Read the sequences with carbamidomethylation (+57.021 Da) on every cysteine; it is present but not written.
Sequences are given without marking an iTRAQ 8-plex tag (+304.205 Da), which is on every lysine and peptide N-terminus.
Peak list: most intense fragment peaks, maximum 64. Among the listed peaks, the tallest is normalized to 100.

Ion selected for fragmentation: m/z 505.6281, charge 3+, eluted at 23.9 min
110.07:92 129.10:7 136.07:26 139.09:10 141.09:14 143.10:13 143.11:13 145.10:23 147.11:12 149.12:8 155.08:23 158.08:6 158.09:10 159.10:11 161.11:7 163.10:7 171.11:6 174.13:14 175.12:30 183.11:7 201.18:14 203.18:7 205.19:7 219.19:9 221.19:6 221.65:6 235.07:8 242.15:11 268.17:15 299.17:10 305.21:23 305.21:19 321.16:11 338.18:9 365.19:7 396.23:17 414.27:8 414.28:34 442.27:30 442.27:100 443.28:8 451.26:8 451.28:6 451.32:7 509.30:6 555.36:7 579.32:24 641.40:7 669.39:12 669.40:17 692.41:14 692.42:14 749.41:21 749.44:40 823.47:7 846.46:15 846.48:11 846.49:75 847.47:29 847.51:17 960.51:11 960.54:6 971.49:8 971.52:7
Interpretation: HLNPGLQLYR, probability 99%
Mods: only the fixed ones
Monoisotopic mass: 1513.8672 Da
Mass error: -3.1 ppm
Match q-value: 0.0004
Protein: Arf-GAP with coiled-coil, ANK repeat and PH domain-containing protein (ACAP2, A0ABI7Z269)
Organism: Felis catus
Order not shown by the fragments: P4-G5
Matched peaks: 110.07 = immonium H, 136.07 = immonium Y, 155.08 = PG internal, 158.09 = y1-NH3, 171.11 = GL internal, 175.12 = y1, 242.15 = LQ internal, 299.17 = GLQ internal, 305.21 = tag ion, 321.16 = y2-NH3, 338.18 = y2, 414.28 = a1, 442.27 = b1, 451.26 = y3, 509.30 = PGLQL internal, 579.32 = y4, 641.40 = a3, 669.40 = b3, 692.41 = y5, 749.41 = b4-NH3, 823.47 = b5, 846.48 = y7, 960.51 = y8

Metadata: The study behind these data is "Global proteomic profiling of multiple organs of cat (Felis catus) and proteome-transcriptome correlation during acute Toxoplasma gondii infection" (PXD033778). Organism(s): Felis catus. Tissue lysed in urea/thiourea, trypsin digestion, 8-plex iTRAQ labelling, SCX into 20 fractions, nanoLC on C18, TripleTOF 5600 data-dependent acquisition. The sample: time: 7 days post-infection. Cleavage enzyme: trypsin. Run on TripleTOF 5600.